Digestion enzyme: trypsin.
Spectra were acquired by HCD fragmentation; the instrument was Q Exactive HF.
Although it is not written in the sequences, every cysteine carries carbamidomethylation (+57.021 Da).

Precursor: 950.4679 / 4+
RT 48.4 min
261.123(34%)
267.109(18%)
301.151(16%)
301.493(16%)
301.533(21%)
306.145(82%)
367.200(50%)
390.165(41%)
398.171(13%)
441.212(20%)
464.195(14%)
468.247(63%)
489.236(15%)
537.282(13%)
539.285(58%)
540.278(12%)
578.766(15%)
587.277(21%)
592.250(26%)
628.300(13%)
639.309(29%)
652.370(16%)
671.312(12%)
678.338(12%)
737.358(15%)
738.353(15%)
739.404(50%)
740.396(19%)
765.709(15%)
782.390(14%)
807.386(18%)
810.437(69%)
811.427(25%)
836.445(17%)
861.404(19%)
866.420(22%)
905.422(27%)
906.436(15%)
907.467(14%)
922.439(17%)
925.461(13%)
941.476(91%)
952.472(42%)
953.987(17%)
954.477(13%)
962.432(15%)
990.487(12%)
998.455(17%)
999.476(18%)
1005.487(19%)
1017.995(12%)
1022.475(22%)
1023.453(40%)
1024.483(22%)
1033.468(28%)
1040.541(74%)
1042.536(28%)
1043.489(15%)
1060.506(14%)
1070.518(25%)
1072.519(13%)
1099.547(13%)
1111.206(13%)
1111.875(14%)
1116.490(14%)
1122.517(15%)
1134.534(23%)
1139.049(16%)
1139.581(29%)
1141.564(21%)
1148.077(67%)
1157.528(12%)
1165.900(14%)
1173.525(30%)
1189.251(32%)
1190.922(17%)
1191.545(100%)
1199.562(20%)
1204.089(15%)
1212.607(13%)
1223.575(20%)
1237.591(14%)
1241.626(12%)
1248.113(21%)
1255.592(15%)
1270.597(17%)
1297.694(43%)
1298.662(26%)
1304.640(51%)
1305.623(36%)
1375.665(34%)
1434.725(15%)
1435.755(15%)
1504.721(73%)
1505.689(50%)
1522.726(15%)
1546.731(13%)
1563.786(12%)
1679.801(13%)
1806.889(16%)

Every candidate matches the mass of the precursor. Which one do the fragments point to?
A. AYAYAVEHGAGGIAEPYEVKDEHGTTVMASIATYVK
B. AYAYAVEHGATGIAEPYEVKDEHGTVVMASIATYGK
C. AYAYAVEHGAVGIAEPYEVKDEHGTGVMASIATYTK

Result: B, AYAYAVEHGATGIAEPYEVKDEHGTVVMASIATYGK. Ion types: b and y; matched: 6 for A, 30 for B and 7 for C.

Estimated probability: 0.99
Fragment matches: 261.123 -> internal-PY, 267.109 -> internal-EH, 306.145 -> b3, 367.200 -> y3, 390.165 -> internal-EPY, 398.171 -> internal-YAY, 468.247 -> y4, 489.236 -> internal-PYEV, 539.285 -> y5, 587.277 -> b12-H2O++, 639.309 -> b6, 652.370 -> y6, 739.404 -> y7, 765.709 -> y21+++, 782.390 -> y15++, 810.437 -> y8, 905.422 -> b8, 941.476 -> y9, 962.432 -> b9, 1005.487 -> a10, 1017.995 -> y19++, 1033.468 -> b10, 1040.541 -> y10, 1099.547 -> y20++, 1111.206 -> b32+++, 1116.490 -> b11-H2O, 1134.534 -> b11, 1139.049 -> y21-H2O++, 1148.077 -> y21++, 1173.525 -> b12-H2O, 1191.545 -> b12, 1204.089 -> y22-NH3++, 1212.607 -> y22++, 1248.113 -> y23++, 1297.694 -> y13, 1304.640 -> b13, 1375.665 -> b14, 1434.725 -> y14, 1504.721 -> b15, 1546.731 -> y15-NH3, 1563.786 -> y15, 1806.889 -> y17